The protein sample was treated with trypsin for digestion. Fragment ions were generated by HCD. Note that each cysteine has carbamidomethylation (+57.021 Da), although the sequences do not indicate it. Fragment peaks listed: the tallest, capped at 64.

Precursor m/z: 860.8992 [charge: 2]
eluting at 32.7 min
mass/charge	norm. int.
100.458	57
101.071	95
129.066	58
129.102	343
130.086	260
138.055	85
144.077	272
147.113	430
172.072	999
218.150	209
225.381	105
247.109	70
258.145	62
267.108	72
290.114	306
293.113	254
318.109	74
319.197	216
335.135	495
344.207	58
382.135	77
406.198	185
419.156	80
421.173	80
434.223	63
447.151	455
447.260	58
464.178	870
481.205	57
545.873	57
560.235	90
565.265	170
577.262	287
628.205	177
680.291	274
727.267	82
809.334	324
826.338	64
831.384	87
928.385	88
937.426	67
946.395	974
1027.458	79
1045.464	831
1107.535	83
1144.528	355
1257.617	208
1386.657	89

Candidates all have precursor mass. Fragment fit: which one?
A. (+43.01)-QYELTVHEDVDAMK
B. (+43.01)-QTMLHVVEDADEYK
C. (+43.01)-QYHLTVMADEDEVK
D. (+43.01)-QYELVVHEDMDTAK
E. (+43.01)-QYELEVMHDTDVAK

Candidate D, (+43.01)-QYELVVHEDMDTAK. Totals of matched b and y ions: 8 for A, 2 for B, 4 for C, 16 for D and 9 for E.

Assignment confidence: 0.85
Annotation:
- 101.071: immonium Q
- 129.102: y1-H2O
- 130.086: y1-NH3
- 144.077: a1
- 147.113: y1
- 172.072: b1
- 218.150: y2
- 267.108: HE internal
- 293.113: YE internal
- 318.109: b2-NH3
- 319.197: y3
- 335.135: b2
- 382.135: HED internal
- 406.198: YEL internal
- 434.223: y4
- 447.151: b3-NH3
- 464.178: b3
- 481.205: VHED internal
- 560.235: b4-NH3
- 565.265: y5
- 577.262: b4
- 680.291: y6
- 809.334: y7
- 928.385: y8-H2O
- 946.395: y8
- 1027.458: y9-H2O
- 1045.464: y9
- 1144.528: y10
- 1257.617: y11
- 1386.657: y12